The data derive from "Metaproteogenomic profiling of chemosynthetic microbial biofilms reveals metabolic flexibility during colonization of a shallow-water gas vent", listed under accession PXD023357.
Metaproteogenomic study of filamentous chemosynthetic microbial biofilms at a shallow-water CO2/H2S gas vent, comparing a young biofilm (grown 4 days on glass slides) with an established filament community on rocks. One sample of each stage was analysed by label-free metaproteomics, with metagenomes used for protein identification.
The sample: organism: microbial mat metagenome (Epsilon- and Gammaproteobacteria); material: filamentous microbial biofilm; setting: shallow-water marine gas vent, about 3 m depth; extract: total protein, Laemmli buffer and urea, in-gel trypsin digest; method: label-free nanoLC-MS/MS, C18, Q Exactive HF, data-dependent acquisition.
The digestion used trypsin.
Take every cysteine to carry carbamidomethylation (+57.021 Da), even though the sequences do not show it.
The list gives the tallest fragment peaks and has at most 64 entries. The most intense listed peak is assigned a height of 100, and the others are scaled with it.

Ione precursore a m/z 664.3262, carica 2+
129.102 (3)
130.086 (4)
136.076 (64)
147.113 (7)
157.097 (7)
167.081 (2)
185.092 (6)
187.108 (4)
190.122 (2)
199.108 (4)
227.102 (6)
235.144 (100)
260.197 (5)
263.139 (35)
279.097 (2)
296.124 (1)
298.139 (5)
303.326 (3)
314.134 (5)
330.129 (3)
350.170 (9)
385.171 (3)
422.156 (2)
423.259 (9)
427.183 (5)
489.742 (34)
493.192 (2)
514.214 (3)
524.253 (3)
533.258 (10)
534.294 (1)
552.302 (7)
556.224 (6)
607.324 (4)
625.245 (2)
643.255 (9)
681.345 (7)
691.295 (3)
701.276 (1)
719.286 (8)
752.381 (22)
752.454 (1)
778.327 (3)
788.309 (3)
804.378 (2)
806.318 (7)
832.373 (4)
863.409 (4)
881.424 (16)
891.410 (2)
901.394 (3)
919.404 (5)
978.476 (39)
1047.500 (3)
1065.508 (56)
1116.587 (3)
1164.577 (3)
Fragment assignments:
- 147.113: y1 +K
- 260.197: y2 +L
- 423.259: y3 +Y
- 552.302: y4 +E
- 681.345: y5 +E
- 752.381: y6 +A
- 881.424: y7 +E
- 978.476: y8 +P
- 489.742: y8++
- 1065.508: y9 +S
- 533.258: y9++
- 1164.577: y10 +V
- 263.139: b2 +YV
- 350.170: b3 +S
- 129.102: y1-H2O
- 130.086: y1-NH3
- 534.294: y4-H2O
- 863.409: y7-H2O
- 1047.500: y9-H2O
- 524.253: y9-H2O++
- 235.144: a2
- 157.097: SP-CO internal
- 167.081: SP-H2O internal
- 185.092: SP internal
- 187.108: VS internal
- 199.108: PE-CO internal
- 227.102: PE internal
- 296.124: SPE-H2O internal
- 298.139: PEA internal
- 314.134: SPE internal
- 330.129: EAE internal
- 385.171: SPEA internal
- 422.156: EEY internal
- 427.183: PEAE internal
- 493.192: AEEY internal
- 556.224: PEAEE internal
- 719.286: PEAEEY internal
- 136.076: imm(Y)
Best hit: YVSPEAEEYLK, probability 99%
Mods: none | Share of listed intensity explained: 89% | Bond coverage: 10 of 10 | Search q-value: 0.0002 | Measured neutral mass: 1326.638 Da